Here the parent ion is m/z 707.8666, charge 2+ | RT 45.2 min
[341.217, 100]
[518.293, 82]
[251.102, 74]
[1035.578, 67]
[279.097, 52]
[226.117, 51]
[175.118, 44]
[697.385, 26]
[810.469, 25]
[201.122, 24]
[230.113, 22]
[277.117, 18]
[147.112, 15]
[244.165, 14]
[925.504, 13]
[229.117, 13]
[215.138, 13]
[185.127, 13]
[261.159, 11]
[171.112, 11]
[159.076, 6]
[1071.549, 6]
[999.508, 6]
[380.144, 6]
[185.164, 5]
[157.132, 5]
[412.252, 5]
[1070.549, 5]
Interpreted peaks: y1 at 147.11 | internal IA-CO at 157.13 | internal IG at 171.11 | internal IA at 185.13 | internal DI-CO at 201.12 | internal PQ at 226.12 | internal DI at 229.12 | y2 at 244.17 | a2 at 251.10 | b2 at 279.10 | y3 at 341.22 | b3 at 380.14 | y4 at 412.25 | y10(2+) at 518.29 | y7 at 697.39 | y8 at 810.47 | y10 at 1035.58
Candidate: DYTPQIGDIAPPK (confidence 99%)
Mods: none
Calculated monoisotopic mass: 1413.7140 Da
Intensity explained: 80%
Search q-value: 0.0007

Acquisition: The enzyme used for digestion was trypsin. Measured on Q Exactive HF.